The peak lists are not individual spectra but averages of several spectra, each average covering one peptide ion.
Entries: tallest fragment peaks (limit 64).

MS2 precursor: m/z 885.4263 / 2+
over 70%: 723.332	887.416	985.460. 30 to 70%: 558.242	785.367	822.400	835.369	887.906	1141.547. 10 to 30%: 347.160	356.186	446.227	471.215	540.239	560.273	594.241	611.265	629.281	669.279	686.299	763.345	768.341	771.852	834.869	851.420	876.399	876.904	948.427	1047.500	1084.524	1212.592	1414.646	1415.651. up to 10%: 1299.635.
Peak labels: 347.160 = y3 +GDR, 446.227 = y4 +V, 560.273 = y5 +N, 723.332 = y6 +Y, 822.400 = y7 +V, 985.460 = y8 +Y, 1084.524 = y9 +V, 1141.547 = y10 +G, 1212.592 = y11 +A, 1299.635 = y12 +S, 1414.646 = y13 +D, 771.852 = y14^2+ +Q, 356.186 = b3 +NLQ, 471.215 = b4 +D, 558.242 = b5 +S, 629.281 = b6 +A, 686.299 = b7 +G, 785.367 = b8 +V, 948.427 = b9 +Y, 1047.500 = b10 +V, 763.345 = y14-NH3^2+, 540.239 = b5-H2O, 611.265 = b6-H2O, 669.279 = b7-NH3, 768.341 = b8-NH3, 876.399 = p-H2O^2+, 876.904 = p-NH3^2+, 1415.651 = y13 isotope
Candidates, best first:
1. NLQDSAGVYVYNVGDR [99%]
Modified residues: none
Calculated monoisotopic mass: 1768.8380 Da
Intensity explained: 78%
Order taken from the database: N1-L2, G14-R16

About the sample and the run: Species sampled: Zea mays. Fragmented using CID.